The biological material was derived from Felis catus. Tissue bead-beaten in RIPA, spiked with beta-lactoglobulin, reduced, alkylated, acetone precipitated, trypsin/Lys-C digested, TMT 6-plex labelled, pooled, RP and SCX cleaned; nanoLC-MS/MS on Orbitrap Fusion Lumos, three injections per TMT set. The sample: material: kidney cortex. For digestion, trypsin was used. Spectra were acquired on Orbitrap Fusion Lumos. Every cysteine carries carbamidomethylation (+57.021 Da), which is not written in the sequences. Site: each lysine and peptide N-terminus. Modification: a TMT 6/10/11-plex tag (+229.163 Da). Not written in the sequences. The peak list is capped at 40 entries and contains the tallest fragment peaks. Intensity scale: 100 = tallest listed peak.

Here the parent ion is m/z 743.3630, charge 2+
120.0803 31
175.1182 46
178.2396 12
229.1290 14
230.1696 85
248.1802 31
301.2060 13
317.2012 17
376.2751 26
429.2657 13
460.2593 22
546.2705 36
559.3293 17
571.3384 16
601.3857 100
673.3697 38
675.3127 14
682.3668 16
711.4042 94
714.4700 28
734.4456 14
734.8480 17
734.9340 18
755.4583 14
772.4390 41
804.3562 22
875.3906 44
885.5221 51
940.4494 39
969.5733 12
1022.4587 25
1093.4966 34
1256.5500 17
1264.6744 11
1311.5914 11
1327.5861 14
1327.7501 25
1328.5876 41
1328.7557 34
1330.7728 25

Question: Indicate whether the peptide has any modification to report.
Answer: No modification to report.

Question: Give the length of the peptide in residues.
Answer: 11 residues long.

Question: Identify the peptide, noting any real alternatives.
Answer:
  SNDEEAFAFAR (prob. 99%)

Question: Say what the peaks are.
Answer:
| m/z | ion |
|---|---|
| 120.08 | Imm-F |
| 175.12 | y1 |
| 229.13 | y2-NH3 |
| 230.17 | tag ion |
| 317.20 | b1 |
| 546.27 | b3 |
| 675.31 | b4 |
| 682.37 | y6 |
| 734.85 | parent-NH3++ |
| 804.36 | b5 |
| 875.39 | b6 |
| 940.45 | y8 |
| 1022.46 | b7 |
| 1093.50 | b8 |
| 1311.59 | b10 |
Probably mixed in: TEVNVLPGAK [z=2] - y1 376.28, b2 460.26, b3 559.33, y4 601.39, b4 673.37, y5 714.47, b5 772.44, b6 885.52